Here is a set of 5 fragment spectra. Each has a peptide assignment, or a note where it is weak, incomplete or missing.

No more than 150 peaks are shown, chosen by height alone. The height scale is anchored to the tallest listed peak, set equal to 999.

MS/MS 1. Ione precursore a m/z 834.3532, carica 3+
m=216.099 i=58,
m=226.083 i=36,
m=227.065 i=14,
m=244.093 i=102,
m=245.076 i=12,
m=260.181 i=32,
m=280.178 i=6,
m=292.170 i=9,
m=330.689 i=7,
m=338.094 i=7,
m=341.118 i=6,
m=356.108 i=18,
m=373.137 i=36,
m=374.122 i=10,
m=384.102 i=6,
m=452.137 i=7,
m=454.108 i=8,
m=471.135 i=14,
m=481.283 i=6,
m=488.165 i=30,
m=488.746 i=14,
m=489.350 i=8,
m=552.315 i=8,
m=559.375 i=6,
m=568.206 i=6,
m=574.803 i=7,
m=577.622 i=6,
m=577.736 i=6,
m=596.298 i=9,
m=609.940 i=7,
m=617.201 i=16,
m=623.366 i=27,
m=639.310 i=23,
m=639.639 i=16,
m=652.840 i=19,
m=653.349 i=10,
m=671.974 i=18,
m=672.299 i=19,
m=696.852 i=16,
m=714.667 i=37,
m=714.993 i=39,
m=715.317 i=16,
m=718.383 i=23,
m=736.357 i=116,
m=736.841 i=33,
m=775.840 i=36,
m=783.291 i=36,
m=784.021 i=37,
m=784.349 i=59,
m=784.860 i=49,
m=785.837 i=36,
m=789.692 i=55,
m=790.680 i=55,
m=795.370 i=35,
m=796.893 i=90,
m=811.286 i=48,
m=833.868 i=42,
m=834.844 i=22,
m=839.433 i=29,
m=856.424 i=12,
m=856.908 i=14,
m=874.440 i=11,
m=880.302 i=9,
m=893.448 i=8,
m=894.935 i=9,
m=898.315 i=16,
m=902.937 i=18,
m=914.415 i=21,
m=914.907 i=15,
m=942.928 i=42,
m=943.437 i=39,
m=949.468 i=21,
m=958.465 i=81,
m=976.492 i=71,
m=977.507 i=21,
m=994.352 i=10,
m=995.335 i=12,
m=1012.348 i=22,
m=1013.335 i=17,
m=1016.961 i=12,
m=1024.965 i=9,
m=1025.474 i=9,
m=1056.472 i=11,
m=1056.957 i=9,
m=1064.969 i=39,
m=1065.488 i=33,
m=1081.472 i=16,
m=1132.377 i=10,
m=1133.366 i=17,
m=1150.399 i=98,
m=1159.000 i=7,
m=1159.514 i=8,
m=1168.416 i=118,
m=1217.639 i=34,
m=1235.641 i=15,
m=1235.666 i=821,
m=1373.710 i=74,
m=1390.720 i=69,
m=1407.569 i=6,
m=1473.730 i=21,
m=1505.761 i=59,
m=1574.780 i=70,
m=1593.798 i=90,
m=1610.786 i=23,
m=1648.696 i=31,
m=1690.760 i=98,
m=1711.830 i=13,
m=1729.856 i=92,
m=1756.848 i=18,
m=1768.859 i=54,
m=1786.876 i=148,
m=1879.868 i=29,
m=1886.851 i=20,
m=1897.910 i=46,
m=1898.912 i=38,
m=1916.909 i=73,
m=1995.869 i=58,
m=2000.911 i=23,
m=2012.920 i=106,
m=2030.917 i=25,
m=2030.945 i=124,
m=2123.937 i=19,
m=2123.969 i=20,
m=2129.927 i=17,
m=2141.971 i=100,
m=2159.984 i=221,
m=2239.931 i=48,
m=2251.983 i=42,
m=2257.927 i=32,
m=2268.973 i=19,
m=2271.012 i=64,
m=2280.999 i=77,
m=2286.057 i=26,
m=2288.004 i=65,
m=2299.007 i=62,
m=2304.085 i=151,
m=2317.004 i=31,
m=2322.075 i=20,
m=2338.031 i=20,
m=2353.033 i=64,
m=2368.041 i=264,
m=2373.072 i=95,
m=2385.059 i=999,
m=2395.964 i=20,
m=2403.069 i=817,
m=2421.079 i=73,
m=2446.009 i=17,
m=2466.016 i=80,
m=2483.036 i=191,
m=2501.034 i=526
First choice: NEEDEGHSNSS[Phospho]PR[Label:13C(6)]HSEAATAQR[Label:13C(6)]
How sure: 95%
Other possibilities: none found
Chemical formula: C81[13C]12H146N35O44P; Calculated mass: 2500.0403 Da; Order taken from the database: N1-E2, S10-S11, P12-R13, S15-E16, T19-R22
Ions assigned:
y11: 1235.666
y20-H3PO4: 2159.984
y17-H3PO4: 1786.876
y19-H3PO4: 2030.945
b11-H3PO4: 1168.416
y13-H2O++: 736.357
b2: 244.093
y15: 1690.760
y16-H3PO4: 1729.856
y15-H3PO4++: 796.893
y9-H2O: 958.465
y9: 976.492
y14-H3PO4: 1505.761
a2: 216.099
y18-H2O: 1995.869
y20-H2O: 2239.931
b7: 811.286
y17++: 942.928
y19++: 1064.969
y17++ M+1: 943.437
b2-H2O: 226.083
a7: 783.291
b3: 373.137
y11-H2O: 1217.639
y13-NH3++: 736.841
y20: 2257.927
b4: 488.165
y8: 839.433
y6: 623.366
b9: 1012.348
y16++: 914.415
y12-H3PO4++: 652.840
b3-NH3: 356.108
b8: 898.315
b5: 617.201
b2-NH3: 227.065
y9++: 488.746
b4-NH3: 471.135
b9-NH3: 995.335
y19-NH3++: 1056.472
internal EED: 374.122
b9-H2O: 994.352
b8-H2O: 880.302
y2-NH3: 292.170
y5: 552.315
y4: 481.283

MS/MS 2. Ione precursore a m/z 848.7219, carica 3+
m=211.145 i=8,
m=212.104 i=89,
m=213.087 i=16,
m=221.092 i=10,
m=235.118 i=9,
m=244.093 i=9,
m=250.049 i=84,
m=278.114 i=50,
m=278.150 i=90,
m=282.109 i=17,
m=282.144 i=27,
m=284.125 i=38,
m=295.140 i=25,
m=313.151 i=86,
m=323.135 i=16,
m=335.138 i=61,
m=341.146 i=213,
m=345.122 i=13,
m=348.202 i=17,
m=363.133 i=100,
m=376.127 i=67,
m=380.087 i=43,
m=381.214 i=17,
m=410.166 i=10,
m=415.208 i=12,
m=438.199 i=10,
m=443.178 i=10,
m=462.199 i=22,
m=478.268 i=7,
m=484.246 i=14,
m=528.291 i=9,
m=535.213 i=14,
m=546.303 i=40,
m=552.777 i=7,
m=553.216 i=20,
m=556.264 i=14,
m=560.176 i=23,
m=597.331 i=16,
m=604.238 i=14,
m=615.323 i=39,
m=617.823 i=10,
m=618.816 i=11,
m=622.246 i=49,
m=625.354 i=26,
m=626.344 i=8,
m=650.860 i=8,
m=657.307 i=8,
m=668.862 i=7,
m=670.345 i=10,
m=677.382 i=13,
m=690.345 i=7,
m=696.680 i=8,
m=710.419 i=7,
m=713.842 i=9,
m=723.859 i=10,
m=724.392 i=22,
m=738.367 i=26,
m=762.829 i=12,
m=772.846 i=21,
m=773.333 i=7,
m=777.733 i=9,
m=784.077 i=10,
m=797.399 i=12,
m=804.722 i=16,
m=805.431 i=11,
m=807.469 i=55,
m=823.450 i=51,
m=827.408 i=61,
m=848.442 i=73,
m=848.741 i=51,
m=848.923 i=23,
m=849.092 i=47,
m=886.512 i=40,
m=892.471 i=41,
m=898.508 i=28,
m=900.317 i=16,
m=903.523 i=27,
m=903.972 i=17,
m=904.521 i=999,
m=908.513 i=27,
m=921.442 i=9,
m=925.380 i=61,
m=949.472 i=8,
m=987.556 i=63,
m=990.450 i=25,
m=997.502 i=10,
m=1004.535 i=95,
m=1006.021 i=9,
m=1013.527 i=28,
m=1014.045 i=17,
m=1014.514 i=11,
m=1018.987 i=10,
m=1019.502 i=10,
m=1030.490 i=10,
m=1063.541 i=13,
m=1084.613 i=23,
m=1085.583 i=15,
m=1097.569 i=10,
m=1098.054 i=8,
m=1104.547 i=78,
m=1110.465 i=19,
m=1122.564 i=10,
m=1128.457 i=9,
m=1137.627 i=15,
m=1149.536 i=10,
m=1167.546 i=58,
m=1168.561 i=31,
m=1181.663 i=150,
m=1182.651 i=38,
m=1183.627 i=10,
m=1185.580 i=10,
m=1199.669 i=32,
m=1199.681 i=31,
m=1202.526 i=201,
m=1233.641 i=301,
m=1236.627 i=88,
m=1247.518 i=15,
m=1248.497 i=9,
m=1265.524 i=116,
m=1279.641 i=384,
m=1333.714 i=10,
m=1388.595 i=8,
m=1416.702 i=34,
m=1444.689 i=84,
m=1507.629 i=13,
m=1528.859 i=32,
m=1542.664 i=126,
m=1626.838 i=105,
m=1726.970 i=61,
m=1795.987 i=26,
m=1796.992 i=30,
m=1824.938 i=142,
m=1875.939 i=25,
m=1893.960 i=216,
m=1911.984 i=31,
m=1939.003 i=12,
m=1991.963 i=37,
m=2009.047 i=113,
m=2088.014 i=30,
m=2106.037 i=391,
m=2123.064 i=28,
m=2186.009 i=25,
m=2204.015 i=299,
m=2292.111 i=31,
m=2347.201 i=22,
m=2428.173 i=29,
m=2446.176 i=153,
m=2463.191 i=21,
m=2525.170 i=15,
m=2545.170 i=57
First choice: GPGEPDS[Phospho]PTPLHPPT[Phospho]PPILSTDR[Label:13C(6)]
How sure: 85%
Other possibilities: GPGEPDSPT[Phospho]PLHPPT[Phospho]PPILSTDR[Label:13C(6)] - 10%
Positional isomers that this scan does not fully resolve.
Chemical formula: C99[13C]6H166N28O41P2; Calculated mass: 2543.1442 Da; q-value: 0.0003; Order taken from the database: G1-G3, D6-S7, P8-T9, P10-L11, P13-T15, S20-R23
Ions assigned for the first candidate:
y8: 904.521
y19-H3PO4: 2106.037
y11: 1279.641
y19: 2204.015
y17-H3PO4: 1893.960
b4: 341.146
y11-H3PO4: 1181.663
y16: 1824.938
b15-H3PO4: 1542.664
b12: 1265.524
y14: 1626.838
b3: 212.104
a4: 313.151
internal PPT[Phospho]: 376.127
y9-H3PO4: 987.556
y16-H3PO4: 1726.970
b12-H3PO4: 1167.546
y7: 807.469
b7-H3PO4: 622.246
internal PDS[Phospho]: 380.087
internal PTPLH: 546.303
y8-H2O: 886.512
internal PGE: 284.125
y12: 1416.702
y14-H3PO4: 1528.859
y21-H3PO4: 2292.111
y19-H2O: 2186.009
y10-H3PO4: 1084.613
internal PLH: 348.202
y16-H2O++: 903.972
b4-H2O: 323.135
y5: 597.331
b9-H2O: 900.317
internal PD: 213.087
b12-H2O: 1247.518
b6-H2O: 535.213
y4: 484.246
b5: 438.199
b11-H3PO4: 1030.490
internal HP: 235.118
b11: 1128.457
internal PL: 211.145
y6: 710.419

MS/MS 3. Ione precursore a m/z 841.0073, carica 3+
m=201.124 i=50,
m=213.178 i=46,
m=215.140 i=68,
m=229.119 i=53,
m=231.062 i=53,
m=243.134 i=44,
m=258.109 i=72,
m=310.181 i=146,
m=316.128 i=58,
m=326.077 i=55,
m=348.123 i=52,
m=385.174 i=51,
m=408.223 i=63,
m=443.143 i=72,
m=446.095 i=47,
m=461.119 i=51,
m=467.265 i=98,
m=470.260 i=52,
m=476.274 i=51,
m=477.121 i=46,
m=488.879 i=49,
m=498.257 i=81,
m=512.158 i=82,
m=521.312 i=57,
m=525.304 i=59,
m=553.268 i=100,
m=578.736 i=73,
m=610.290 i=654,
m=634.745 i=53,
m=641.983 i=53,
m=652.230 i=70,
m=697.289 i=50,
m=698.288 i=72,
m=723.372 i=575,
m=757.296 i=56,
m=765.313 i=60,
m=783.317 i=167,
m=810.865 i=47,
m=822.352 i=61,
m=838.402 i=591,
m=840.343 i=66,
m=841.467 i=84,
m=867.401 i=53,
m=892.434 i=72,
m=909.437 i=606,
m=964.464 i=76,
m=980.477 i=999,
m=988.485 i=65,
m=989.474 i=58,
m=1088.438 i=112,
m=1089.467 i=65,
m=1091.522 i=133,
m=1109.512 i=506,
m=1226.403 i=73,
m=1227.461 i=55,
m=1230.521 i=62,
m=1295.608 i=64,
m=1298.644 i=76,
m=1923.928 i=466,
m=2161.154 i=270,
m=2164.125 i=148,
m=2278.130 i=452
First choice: SAS[Phospho]PDDDLGSSNWEAADLGNEER[Label:13C(6)]
How sure: 70%
Other possibilities: S[Phospho]ASPDDDLGSSNWEAADLGNEER[Label:13C(6)] - 20%
Positional isomers that this scan does not fully resolve.
Ions assigned for the first candidate:
y9: 980.477
y5: 610.290
y8: 909.437
y7: 838.402
y6: 723.372
y10: 1109.512
b8-H3PO4: 783.317
y2: 310.181
y10-H2O: 1091.522
y4: 553.268
internal AAD: 258.109
internal PDDD: 443.143
y20-H2O++: 1089.467
y11: 1295.608
internal WE: 316.128
b3: 326.077
internal DL: 229.119
internal DD: 231.062
internal DL-CO: 201.124

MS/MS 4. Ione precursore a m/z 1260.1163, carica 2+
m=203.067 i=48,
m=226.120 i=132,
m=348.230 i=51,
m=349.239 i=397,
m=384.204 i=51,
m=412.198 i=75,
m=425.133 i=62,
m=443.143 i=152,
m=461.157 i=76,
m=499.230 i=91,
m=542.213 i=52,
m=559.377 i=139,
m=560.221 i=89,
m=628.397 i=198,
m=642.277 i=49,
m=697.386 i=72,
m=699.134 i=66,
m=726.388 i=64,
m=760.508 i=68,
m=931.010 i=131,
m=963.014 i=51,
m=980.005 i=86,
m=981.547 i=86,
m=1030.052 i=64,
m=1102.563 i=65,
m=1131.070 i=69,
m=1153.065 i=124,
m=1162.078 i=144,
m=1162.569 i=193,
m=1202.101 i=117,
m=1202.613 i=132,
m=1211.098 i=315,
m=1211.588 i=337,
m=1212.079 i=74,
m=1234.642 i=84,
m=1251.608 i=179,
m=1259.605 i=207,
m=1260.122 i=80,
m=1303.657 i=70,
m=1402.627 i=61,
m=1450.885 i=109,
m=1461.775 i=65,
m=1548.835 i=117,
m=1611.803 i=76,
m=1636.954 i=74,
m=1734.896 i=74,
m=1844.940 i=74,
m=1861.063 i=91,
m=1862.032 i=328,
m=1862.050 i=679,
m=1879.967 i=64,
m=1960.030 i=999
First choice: EESDVPQWSSQFLQK[Label:2H(4)]S[Phospho]PLPTK[Label:2H(4)]
How sure: 99%
Other possibilities: none found
Chemical formula: C109H160[2H]8N27O39P; Calculated mass: 2518.2232 Da; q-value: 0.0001; Order taken from the database: S3-D4, P6-Q7, S10-K15, P17-L18, P19-K21
Ions assigned:
y16: 1960.030
y3: 349.239
y16-H3PO4: 1862.032
y6-H3PO4: 628.397
precursor-NH3++: 1251.608
b4-H2O: 443.143
y5: 559.377
internal PQ: 226.120
y13: 1548.835
internal PQWS: 499.230
b5: 560.221
precursor++: 1260.122
b4: 461.157
internal PQW: 412.198
y15-H2O: 1844.940
y14-H3PO4: 1636.954
y14: 1734.896
y19++: 1131.070
y7-H3PO4: 760.508
y12: 1461.775
y17++: 1030.052
y6: 726.388
b5-H2O: 542.213
internal SD: 203.067

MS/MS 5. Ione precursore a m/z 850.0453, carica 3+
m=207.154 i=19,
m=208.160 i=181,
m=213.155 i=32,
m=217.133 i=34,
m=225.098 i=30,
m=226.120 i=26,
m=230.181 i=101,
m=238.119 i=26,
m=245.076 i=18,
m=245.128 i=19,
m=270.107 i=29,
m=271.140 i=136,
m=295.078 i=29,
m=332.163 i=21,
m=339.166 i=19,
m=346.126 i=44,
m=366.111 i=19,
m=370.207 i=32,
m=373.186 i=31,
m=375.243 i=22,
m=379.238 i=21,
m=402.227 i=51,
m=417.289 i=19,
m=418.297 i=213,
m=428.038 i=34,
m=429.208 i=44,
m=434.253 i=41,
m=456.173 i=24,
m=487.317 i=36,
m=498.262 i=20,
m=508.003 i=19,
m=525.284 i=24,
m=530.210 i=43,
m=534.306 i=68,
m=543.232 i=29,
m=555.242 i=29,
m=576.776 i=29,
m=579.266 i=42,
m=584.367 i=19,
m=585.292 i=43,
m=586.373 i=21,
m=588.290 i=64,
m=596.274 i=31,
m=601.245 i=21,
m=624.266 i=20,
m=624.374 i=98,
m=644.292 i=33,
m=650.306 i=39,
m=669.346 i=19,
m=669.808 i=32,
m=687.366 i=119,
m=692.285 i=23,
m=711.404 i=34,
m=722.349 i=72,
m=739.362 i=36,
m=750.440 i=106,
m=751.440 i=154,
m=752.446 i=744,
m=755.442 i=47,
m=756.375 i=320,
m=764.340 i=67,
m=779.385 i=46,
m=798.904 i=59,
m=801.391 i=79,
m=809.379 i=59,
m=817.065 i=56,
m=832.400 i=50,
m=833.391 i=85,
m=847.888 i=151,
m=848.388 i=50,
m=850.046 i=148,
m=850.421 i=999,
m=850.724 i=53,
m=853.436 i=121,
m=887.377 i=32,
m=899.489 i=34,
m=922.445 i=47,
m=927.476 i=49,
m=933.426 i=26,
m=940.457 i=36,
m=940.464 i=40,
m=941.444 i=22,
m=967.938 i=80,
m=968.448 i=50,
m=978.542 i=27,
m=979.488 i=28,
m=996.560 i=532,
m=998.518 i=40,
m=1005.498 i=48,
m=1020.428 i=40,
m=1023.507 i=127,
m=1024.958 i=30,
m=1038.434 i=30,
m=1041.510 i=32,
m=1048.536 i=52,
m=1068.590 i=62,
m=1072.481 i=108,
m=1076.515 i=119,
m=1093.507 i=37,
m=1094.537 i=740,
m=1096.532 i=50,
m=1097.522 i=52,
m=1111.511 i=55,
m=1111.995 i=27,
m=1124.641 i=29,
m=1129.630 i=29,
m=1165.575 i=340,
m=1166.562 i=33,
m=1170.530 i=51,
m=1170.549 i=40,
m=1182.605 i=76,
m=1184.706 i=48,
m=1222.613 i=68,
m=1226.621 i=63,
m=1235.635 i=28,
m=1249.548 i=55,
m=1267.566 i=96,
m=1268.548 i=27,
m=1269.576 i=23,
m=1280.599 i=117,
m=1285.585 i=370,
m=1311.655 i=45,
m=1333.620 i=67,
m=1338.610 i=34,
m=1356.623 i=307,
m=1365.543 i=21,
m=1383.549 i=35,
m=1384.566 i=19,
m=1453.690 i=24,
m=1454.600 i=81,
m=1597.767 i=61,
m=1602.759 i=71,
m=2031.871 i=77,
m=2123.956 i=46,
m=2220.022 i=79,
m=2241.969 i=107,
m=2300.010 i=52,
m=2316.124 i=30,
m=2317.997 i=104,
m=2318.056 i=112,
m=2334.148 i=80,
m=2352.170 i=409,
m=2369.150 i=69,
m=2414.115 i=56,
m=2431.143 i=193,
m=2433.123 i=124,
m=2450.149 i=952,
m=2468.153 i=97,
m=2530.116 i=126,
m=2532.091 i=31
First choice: K[Label:2H(4)]PGDGEVS[Phospho]PSTEDAPFQHS[Phospho]PLGK[Label:2H(4)]
How sure: 99%
Other possibilities: none found
Chemical formula: C103H152[2H]8N28O43P2; Calculated mass: 2547.1171 Da; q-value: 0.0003; Order taken from the database: K1-P2, G3-D4, G5-E6, P9-S10, T11-E12, P15-Q17, P20-L21, G22-K23
Ions assigned:
y7-H3PO4: 752.446
y9: 1094.537
y9-H3PO4: 996.560
b13-H3PO4: 1285.585
y10: 1165.575
b8-H3PO4: 756.375
b14-H3PO4: 1356.623
y4: 418.297
y2: 208.160
y15++: 847.888
precursor+++: 850.046
b9-H3PO4: 853.436
y9-H2O: 1076.515
b7: 687.366
y11: 1280.599
y22-H3PO4: 2318.056
b2: 230.181
y6-H3PO4: 624.374
y7-NH3: 833.391
b14: 1454.600
y11-H3PO4: 1182.605
y6: 722.349
y10-H3PO4++: 534.306
b6: 588.290
y15-H3PO4++: 798.904
b22-H3PO4: 2300.010
b4: 402.227
y7-H2O: 832.400
y15++ M+1: 848.388
y12-H3PO4: 1311.655
internal TED: 346.126
internal PSTED: 530.210
y5: 585.292
b12-H3PO4: 1170.549
b10-H3PO4: 940.464
b10-H2O: 1020.428
y5-H3PO4: 487.317
b13: 1383.549
y8-H3PO4: 899.489
internal PF-CO: 217.133
b11-H3PO4: 1041.510
b2-NH3: 213.155
internal PFQ: 373.186
b10: 1038.434
y19-H3PO4++: 1024.958
internal PGDGEV: 555.242
internal PGD: 270.107
y8-H2O: 979.488
b12: 1268.548
b18-H3PO4++: 933.426
internal PGDGE: 456.173
b15-H3PO4: 1453.690
b13++: 692.285
internal PSTEDA: 601.245
b13-H2O: 1365.543
internal PF: 245.128
b7-H2O: 669.346
internal ED: 245.076

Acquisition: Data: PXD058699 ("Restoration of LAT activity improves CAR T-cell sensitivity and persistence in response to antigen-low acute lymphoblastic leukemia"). The analysed material came from Homo sapiens. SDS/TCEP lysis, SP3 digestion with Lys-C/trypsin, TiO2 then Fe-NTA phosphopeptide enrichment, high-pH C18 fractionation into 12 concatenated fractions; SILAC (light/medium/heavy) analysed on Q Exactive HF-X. The digestion used trypsin. Acquisition was done on Q Exactive HF-X. Peaks come from MaxQuant's processed lists, in which most multiply charged fragments are given as 1+.